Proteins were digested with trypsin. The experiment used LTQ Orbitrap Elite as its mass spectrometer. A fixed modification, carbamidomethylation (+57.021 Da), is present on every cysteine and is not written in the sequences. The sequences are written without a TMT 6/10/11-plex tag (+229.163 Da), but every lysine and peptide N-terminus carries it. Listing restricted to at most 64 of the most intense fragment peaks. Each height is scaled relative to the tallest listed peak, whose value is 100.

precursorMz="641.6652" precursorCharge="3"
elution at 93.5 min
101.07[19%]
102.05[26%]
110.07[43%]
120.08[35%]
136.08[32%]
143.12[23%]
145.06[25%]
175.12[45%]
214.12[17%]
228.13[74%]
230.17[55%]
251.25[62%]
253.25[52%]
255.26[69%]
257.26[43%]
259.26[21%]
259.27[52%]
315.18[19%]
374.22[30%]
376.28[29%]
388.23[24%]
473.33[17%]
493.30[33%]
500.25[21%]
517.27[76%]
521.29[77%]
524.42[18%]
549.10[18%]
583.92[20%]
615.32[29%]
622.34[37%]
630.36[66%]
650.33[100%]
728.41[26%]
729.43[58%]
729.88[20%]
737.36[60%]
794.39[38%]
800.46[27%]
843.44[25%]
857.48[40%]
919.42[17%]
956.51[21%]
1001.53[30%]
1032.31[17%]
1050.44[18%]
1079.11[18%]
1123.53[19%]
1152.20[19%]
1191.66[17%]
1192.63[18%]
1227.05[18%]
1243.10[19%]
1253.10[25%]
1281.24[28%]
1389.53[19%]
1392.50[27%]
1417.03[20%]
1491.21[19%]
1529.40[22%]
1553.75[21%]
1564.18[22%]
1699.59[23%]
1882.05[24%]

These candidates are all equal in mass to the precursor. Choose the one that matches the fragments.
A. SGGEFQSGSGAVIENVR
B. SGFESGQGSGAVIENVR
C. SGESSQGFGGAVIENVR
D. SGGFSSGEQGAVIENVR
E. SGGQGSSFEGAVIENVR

B

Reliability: secure, 99%
Annotated peaks:
  175.12 y1
  388.23 y3
  517.27 y4
  630.36 y5
  729.43 y6
  800.46 y7
  857.48 y8
  1001.53 y10
  374.22 b2
  521.29 b3
  650.33 b4
  737.36 b5
  794.39 b6
  1123.53 b10
  500.25 y4-NH3
  493.30 a3
  622.34 a4
  228.13 int GAV
  101.07 immonium Q
  102.05 immonium E
  120.08 immonium F
  230.17 intact tag